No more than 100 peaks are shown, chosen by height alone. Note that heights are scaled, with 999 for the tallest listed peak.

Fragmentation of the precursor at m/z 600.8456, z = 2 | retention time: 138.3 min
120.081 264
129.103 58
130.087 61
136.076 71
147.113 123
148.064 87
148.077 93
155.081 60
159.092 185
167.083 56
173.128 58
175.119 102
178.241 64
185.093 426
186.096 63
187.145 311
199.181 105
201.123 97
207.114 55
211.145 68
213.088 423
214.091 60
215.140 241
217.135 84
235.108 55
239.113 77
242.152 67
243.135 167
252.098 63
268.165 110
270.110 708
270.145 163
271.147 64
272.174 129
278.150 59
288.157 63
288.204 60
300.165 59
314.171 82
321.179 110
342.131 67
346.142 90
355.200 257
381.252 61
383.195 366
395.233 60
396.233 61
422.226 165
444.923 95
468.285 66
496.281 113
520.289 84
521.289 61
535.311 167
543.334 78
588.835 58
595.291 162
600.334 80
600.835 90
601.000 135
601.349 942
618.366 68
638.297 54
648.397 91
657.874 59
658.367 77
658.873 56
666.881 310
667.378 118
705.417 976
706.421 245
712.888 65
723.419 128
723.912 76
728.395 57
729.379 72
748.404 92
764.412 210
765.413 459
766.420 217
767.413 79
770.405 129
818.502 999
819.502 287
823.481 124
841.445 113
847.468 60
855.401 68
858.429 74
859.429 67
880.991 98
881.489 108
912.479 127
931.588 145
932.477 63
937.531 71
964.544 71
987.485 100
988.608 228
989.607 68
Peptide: DPGLIGLLTSSK (confidence 99%)
Modifications: none
Calculated mass: 1199.6762 Da
Precursor mass error: +0.4 ppm
Explained intensity: 47%
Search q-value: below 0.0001
Protein: N-acetylglucosamine-6-phosphate deacetylase (F59B2.3, P34480)
Protein positions: 256-267
Species: Caenorhabditis elegans
Assignments:
129.103 → y1-H2O
130.087 → y1-NH3
147.113 → y1
155.081 → int(PG)
185.093 → a2
186.096 → a2 isotope
187.145 → int(LT-CO)
213.088 → b2
214.091 → b2 isotope
215.140 → int(LT)
252.098 → b3-H2O
268.165 → int(PGL)
270.110 → b3
321.179 → y3
355.200 → a4
381.252 → int(PGLI)
383.195 → b4
422.226 → y4
468.285 → a5
496.281 → b5
535.311 → y5
543.334 → y11 2+
648.397 → y6
705.417 → y7
706.421 → y7 isotope
818.502 → y8
819.502 → y8 isotope
931.588 → y9
988.608 → y10
989.607 → y10 isotope

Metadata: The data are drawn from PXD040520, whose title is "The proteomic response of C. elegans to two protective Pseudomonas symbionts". The specimen is from Caenorhabditis elegans. The study asks how two protective Pseudomonas isolates from the natural C. elegans microbiota change the host proteome. Wild-type worms were raised on peptone-free medium plates with lawns of P. lurida MYb11, P. fluorescens MYb115 or the control E. coli OP50, and were harvested as young adults, with four biological replicates per diet. Recorded for this sample: material: whole body; genotype: wild type; treatment: Escherichia coli OP50 (control); time: 12 h post L4 (young adult); medium: peptone-free medium plates. Digestion protease: trypsin. Instrument: Orbitrap Fusion Lumos (fragmentation by HCD).